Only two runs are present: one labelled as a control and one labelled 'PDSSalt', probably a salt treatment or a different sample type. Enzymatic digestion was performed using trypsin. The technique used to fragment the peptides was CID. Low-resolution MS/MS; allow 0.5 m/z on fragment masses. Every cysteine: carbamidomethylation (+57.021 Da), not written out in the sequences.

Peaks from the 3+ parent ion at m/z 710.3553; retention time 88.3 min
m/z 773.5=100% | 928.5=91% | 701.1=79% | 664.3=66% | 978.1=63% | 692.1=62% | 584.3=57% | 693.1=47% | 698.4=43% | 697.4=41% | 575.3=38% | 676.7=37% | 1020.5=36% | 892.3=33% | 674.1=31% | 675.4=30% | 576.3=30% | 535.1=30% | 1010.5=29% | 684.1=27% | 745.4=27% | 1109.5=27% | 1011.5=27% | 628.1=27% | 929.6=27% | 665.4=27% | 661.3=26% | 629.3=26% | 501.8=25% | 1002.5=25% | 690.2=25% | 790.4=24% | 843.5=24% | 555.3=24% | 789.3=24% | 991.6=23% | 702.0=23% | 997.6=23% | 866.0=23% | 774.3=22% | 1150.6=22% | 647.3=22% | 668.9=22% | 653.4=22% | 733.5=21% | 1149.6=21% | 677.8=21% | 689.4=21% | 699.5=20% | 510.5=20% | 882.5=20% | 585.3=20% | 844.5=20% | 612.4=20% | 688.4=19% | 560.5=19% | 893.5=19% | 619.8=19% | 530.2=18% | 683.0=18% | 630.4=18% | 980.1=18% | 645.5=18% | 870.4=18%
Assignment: VAVEGQPESIVQDIENM(ox)VR - 90%
Modified residues: oxidation on M17
Molecular formula: C89H149N25O33S
Calculated mass: 2128.0470 Da
Mass error: -1.4 ppm
Bonds covered: 11 of 18
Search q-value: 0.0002
Measured neutral mass: 2128.044 Da
Order not shown by the fragments: V1-A2, V3-E4, G5-Q6, P7-I10, N16-M17
Assigned peaks:
mz,ion
535.1,y4
664.3,y5
892.3,y7
1020.5,y8
560.5,y9²⁺
773.5,y13²⁺
866.0,y15²⁺
980.1,y17²⁺
584.3,b6
1010.5,b10
1109.5,b11
555.3,b11²⁺
676.7,b13²⁺
733.5,b14²⁺
928.5,b17²⁺
978.1,b18²⁺
585.3,b6 13C
665.4,y5 13C
893.5,y7 13C